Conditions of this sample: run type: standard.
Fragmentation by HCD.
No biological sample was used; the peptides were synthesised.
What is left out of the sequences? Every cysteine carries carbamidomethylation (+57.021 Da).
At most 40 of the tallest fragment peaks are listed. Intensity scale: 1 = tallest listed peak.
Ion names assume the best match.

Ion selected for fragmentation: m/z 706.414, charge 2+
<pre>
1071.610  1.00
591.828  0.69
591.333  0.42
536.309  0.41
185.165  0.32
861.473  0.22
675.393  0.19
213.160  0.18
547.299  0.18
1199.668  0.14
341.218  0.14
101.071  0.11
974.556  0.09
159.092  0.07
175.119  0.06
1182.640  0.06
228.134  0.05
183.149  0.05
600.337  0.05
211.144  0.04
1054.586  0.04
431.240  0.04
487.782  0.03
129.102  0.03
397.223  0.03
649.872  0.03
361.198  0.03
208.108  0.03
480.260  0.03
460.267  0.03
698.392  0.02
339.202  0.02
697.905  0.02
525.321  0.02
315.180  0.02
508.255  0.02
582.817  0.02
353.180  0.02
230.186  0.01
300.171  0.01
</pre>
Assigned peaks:
101.071 imm. Q
159.092 imm. W
175.119 y1
183.149 internal PL-28
185.165 a2
211.144 internal PL
213.160 b2
228.134 internal VQ
300.171 internal LW
315.180 internal WK
339.202 internal QPL
341.218 b3
361.198 y2
397.223 internal PLW
431.240 y6^2
460.267 y3
487.782 y7^2
525.321 internal PLWK
536.309 y8^2
547.299 y4
591.333 y9-18^2
591.828 y9-17^2
600.337 y9^2
649.872 y10^2
675.393 y5
697.905 precursor-17^2
861.473 y6
974.556 y7
1054.586 y8-17
1071.610 y8
1182.640 y9-17
1199.668 y9
Likeliest peptide: LVQPLWKSVWR
P(correct): 0.99
Chemical formula: C69H106N18O14
Calculated mass: 1410.8136 Da
Explained intensity: 97%
Backbone bonds with an ion: 10 of 10
Observed mass: 1410.813 Da
Residues whose order the peaks leave open: none